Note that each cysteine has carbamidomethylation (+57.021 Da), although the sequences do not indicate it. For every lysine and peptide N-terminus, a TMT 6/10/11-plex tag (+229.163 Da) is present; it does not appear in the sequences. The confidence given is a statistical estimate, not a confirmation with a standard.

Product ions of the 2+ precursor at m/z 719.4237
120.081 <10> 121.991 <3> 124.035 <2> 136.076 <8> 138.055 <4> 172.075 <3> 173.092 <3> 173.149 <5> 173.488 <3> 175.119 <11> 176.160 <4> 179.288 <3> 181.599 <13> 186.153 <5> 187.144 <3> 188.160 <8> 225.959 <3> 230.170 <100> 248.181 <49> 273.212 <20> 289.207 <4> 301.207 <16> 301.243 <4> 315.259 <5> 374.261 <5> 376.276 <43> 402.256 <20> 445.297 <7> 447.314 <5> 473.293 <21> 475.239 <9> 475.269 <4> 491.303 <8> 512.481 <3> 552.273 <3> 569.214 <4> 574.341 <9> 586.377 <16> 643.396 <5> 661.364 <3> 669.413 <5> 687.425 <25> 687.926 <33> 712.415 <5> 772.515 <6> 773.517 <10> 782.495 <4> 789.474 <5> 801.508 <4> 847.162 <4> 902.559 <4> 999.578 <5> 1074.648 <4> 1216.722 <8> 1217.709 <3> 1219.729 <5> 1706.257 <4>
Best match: ATALTIM(ox)DK, 99%
Mods: oxidation on M7
Monoisotopic mass: 1436.8314 Da
Share of listed intensity explained: 51%
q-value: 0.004
Precursor neutral mass: 1436.833 Da
Residues whose order the peaks leave open: I6-M7
Annotation:
120.081 <10>(n/a) 121.991 <3>(n/a) 124.035 <2>(n/a) 136.076 <8>(n/a) 138.055 <4>(n/a) 172.075 <3>(n/a) 173.092 <3>(n/a) 173.149 <5>(n/a) 173.488 <3>(n/a) 175.119 <11>(n/a) 176.160 <4>(n/a) 179.288 <3>(n/a) 181.599 <13>(n/a) 186.153 <5>(n/a) 187.144 <3>(n/a) 188.160 <8>(n/a) 225.959 <3>(n/a) 230.170 <100>(whole tag) 248.181 <49>(n/a) 273.212 <20>(a1) 289.207 <4>(n/a) 301.207 <16>(b1) 301.243 <4>(n/a) 315.259 <5>(n/a) 374.261 <5>(a2) 376.276 <43>(y1) 402.256 <20>(b2) 445.297 <7>(a3) 447.314 <5>(n/a) 473.293 <21>(b3) 475.239 <9>(n/a) 475.269 <4>(n/a) 491.303 <8>(y2) 512.481 <3>(n/a) 552.273 <3>(n/a) 569.214 <4>(n/a) 574.341 <9>(y3-CH4SO) 586.377 <16>(b4) 643.396 <5>(n/a) 661.364 <3>(n/a) 669.413 <5>(b5-H2O) 687.425 <25>(b5) 687.926 <33>(n/a) 712.415 <5>(n/a) 772.515 <6>(n/a) 773.517 <10>(n/a) 782.495 <4>(b6-H2O) 789.474 <5>(n/a) 801.508 <4>(n/a) 847.162 <4>(n/a) 902.559 <4>(n/a) 999.578 <5>(n/a) 1074.648 <4>(n/a) 1216.722 <8>(n/a) 1217.709 <3>(n/a) 1219.729 <5>(n/a) 1706.257 <4>(n/a)

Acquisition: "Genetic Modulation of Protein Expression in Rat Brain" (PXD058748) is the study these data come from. The sample comes from Rattus norvegicus. Sample conditions: material: whole brain. Peptides were generated by digestion with trypsin. Note that the data were acquired on Orbitrap Fusion with HCD fragmentation.